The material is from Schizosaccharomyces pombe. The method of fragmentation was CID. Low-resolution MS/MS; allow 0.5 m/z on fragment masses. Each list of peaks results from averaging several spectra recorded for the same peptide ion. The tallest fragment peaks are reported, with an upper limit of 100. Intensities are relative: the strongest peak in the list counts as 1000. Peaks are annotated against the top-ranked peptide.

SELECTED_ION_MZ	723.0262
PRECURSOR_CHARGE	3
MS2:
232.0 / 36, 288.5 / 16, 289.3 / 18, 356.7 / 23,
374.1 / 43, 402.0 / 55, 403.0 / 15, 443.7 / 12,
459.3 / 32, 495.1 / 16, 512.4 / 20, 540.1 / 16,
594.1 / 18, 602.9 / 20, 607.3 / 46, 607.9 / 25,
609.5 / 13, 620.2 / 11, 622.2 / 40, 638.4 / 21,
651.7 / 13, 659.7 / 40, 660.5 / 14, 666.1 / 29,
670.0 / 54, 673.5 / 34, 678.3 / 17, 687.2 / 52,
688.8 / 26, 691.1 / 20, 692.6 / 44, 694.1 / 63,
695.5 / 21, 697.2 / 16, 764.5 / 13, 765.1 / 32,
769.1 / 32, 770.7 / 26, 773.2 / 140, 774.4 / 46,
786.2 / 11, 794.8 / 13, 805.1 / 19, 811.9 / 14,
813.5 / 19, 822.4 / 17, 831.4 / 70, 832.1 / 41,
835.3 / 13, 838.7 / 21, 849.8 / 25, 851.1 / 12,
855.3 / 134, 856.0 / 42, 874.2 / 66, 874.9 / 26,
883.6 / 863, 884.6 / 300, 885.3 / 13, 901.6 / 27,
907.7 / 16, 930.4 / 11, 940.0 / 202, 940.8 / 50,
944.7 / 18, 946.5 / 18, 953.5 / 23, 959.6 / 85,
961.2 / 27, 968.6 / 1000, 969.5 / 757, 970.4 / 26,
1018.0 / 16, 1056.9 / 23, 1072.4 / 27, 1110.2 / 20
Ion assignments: 607.3 is y(5), 831.4 is y(7) +HS, 773.2 is y(13)++, 855.3 is y(14)++ +Y, 883.6 is y(15)++ +G, 968.6 is y(17)++ +GL, 232.0 is b(2) +AC[+57.0215], 402.0 is b(4) +GL, 459.3 is b(5) +G, 622.2 is b(6) +Y, 959.6 is y(17)-H2O++, 403.0 is b(4) isotope
Proposed sequence: AC[+57.0215]GLGYIDLFLLHSPYGDR, probability 99%
Modified residues: carbamidomethylation on C2; Molecular formula: C99H147N25O28S; Monoisotopic mass: 2166.0568 Da; Intensity explained: 48%; Cleavages seen: 6 of 18; Species: Schizosaccharomyces pombe